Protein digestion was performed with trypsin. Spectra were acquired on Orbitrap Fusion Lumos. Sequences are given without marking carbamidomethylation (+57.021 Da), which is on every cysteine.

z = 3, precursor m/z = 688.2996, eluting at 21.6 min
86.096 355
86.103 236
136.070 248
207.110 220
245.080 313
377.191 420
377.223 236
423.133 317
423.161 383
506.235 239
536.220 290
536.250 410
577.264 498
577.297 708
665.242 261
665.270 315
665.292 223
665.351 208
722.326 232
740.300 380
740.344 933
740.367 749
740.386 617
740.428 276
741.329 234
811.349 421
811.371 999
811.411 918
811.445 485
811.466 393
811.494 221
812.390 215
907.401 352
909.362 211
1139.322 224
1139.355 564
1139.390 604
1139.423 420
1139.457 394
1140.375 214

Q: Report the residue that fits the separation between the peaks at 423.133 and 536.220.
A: Difference 113.087, in line with leucine or isoleucine (L/I) (residue mass 113.084).

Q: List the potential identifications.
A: M[Oxidation]QM[Oxidation]LEDEDDLAYAETEK
Est. probability: 0.99

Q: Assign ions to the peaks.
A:
86.096	immonium L/I
377.191	y3+
423.133	b3+
506.235	y4+
536.220	b4+
577.297	y5+
665.270	b5+
722.326	y6-H2O+
740.344	y6+
811.371	y7+
909.362	b7+
1139.390	b9+
1140.375	b9+ isotope